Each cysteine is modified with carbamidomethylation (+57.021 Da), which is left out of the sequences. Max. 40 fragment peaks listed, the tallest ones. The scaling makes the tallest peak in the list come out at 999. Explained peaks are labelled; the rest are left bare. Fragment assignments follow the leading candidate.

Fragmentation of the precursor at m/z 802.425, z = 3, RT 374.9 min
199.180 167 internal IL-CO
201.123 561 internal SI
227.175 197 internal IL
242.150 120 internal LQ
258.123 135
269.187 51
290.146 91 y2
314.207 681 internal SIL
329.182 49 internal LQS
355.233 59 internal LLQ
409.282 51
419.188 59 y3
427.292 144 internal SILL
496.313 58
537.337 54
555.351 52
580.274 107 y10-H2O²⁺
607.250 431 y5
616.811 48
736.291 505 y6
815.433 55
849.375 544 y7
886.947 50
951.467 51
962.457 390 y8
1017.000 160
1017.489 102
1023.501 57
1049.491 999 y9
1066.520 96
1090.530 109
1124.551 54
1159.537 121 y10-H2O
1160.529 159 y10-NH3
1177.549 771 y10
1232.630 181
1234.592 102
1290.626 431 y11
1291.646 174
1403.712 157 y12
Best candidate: KQEKCKSILLQSLIEGMEDR
Confidence: confident, 99%
Modifications: only the fixed ones
Matched intensity: 80%
Protein: Zinc finger FYVE domain-containing protein 16 (ZFYVE16, Q7Z3T8)
Taxon: Homo sapiens
Order taken from the database: K1-I8, G16-M17, D19-R20

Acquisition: In terms of species, the sample is from Homo sapiens. Experimental condition: material: cell lysate tryptic digest; method: 1D RP UHPLC-MS/MS, 480 min gradient. Fragmented by HCD.